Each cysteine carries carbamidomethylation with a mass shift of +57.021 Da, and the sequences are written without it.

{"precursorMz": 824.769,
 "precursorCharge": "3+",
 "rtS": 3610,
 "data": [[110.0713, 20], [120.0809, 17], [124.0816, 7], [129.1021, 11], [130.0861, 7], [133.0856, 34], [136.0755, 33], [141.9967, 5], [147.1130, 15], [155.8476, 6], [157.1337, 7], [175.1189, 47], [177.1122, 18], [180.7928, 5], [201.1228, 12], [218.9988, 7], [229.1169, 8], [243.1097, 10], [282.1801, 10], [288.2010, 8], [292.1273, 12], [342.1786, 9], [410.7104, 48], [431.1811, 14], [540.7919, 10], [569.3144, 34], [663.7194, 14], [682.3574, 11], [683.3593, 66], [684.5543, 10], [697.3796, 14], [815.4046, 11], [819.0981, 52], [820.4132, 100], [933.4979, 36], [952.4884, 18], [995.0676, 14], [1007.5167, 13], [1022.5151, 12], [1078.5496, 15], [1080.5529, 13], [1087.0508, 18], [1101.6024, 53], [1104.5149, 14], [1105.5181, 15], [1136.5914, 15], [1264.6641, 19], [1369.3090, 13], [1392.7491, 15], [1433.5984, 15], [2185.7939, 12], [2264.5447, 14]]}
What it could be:
* LSVEGFRQALYQFLHNGSHLR, very strong, 99%
Chemical formula: C112H170N34O30
Calculated monoisotopic mass: 2471.2822 Da
Matched intensity: 68%
Backbone bonds with an ion: 12 of 20
From protein: Inositol hexakisphosphate kinase 3 (IP6K3, Q96PC2)
Neutral mass: 2471.285 Da
Order not fixed by the main ion series: L1-S2, G5-L10, G17-H19
Ions assigned:
| m/z | ion |
|---|---|
| 175.1189 | y1+ |
| 288.2010 | y2+ |
| 569.3144 | y5+ |
| 683.3593 | y6+ |
| 342.1786 | y6++ |
| 820.4132 | y7+ |
| 410.7104 | y7++ |
| 933.4979 | y8+ |
| 1080.5529 | y9+ |
| 540.7919 | y9++ |
| 1022.5151 | y17++ |
| 1087.0508 | y18++ |
| 1136.5914 | y19++ |
| 201.1228 | b2+ |
| 1101.6024 | b10+ |
| 1264.6641 | b11+ |
| 952.4884 | b16++ |
| 1078.5496 | y18-NH3++ |
| 282.1801 | b3-H2O+ |
| 819.0981 | p-NH3+++ |
| 229.1169 | int VE |
| 292.1273 | int YQ |
| 110.0713 | imm. H |
| 120.0809 | imm. F |
| 136.0755 | imm. Y |

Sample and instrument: The sample was obtained from Homo sapiens. The proteins underwent trypsin digestion. Precursors were fragmented using HCD.